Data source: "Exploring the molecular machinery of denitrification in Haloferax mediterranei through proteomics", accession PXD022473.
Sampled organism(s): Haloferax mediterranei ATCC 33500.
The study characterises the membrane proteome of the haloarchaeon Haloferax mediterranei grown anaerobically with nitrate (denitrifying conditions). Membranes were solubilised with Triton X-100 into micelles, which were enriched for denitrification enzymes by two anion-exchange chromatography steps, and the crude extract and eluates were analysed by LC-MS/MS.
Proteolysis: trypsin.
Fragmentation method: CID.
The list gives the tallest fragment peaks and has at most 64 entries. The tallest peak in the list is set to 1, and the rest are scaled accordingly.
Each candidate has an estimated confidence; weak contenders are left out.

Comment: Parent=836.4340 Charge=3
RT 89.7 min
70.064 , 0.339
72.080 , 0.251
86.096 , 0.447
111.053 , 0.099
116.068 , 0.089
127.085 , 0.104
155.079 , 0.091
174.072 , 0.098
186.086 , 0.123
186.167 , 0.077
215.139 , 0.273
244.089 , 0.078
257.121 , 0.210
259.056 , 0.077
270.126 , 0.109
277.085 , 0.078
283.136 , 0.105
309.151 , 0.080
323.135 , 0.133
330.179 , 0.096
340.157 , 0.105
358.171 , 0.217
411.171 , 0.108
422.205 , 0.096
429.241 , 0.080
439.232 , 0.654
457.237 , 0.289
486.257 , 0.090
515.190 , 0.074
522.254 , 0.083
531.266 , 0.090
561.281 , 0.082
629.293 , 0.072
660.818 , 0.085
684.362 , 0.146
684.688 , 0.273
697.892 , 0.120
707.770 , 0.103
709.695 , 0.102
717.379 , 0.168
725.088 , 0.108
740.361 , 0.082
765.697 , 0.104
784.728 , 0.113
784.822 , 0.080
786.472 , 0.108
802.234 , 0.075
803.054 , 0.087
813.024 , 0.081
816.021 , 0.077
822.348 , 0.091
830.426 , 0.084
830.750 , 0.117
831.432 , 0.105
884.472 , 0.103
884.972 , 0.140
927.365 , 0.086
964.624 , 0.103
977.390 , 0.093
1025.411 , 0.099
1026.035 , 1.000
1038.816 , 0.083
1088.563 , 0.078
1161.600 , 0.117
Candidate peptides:
1. GQATVPGEPEFGVSEHVAGVLLSAR: 90%
Mods: none; Theoretical neutral mass: 2506.2816 Da; Precursor mass error: -0.6 ppm; Bonds covered: 7 of 24; From protein: DNA-binding protein (HFX_0632, I3R296); Location: 189-213; Neutral mass: 2506.280 Da
Assigned peaks:
70.06  imm(P)
72.08  imm(V)
86.10  imm(L/I)
127.09  internal-PG-CO
155.08  internal-PG
186.09  b2
257.12  b3
340.16  b4-H2O
358.17  b4
429.24  y4-NH3
439.23  b5-H2O
457.24  b5
697.89  y14^2
740.36  b8
786.47  y8
830.43  precursor-H2O^3
830.75  precursor-NH3^3
884.47  y17^2
884.97  y17^2 isotope
1026.04  y20^2
1161.60  y23^2